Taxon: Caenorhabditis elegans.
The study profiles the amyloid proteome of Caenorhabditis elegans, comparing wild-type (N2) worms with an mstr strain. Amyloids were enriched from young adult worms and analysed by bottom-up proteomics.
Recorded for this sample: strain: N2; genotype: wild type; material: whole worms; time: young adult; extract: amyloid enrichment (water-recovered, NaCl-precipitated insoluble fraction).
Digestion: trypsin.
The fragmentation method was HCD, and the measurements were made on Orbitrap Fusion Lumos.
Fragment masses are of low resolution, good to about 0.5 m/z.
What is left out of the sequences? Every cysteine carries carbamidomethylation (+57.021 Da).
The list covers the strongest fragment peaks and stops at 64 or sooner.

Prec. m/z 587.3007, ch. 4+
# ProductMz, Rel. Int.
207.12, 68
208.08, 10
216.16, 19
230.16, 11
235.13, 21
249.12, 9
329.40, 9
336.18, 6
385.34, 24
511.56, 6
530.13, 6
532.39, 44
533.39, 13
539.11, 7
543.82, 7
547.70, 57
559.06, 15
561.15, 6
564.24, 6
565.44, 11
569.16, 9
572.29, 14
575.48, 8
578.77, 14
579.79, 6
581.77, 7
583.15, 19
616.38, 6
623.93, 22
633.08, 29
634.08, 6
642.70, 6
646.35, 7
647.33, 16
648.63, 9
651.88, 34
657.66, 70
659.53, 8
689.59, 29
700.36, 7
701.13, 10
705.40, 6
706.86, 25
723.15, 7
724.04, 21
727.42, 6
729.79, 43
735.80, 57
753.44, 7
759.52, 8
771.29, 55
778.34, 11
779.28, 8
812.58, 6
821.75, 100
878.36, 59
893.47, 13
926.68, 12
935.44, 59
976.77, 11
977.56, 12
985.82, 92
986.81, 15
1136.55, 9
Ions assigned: 385.34 y3+; 532.39 y4+; 647.33 y5+; 778.34 y6+; 893.47 y7+; 511.56 y8++; 1136.55 y9+; 569.16 y9++; 633.08 y10++; 689.59 y11++; 771.29 y12++; 821.75 y13++; 878.36 y14++; 935.44 y15++; 985.82 y16++; 657.66 y16+++; 735.80 y18+++; 230.16 b3+; 705.40 b7+; 727.42 b13++; 812.58 y13-H2O++; 976.77 y16-H2O++; 623.93 y15+++ or y10-H2O++; 583.15 prec-H2O++++; 533.39 y4+ 13C
Plausible peptides:
- AASFTNLTYIKDKDMDFPIR: 0.99
Modified residues: none | Chemical formula: C106H164N26O32S | Theoretical neutral mass: 2345.1726 Da | Mass error: +0.5 ppm | Share of listed intensity explained: 58% | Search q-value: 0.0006 | Protein: Uncharacterized protein (C46G7.2, O02141) | Location: 56-75 | Taxon: Caenorhabditis elegans | Neutral mass: 2345.174 Da | Residues the ladder does not order: P18-R20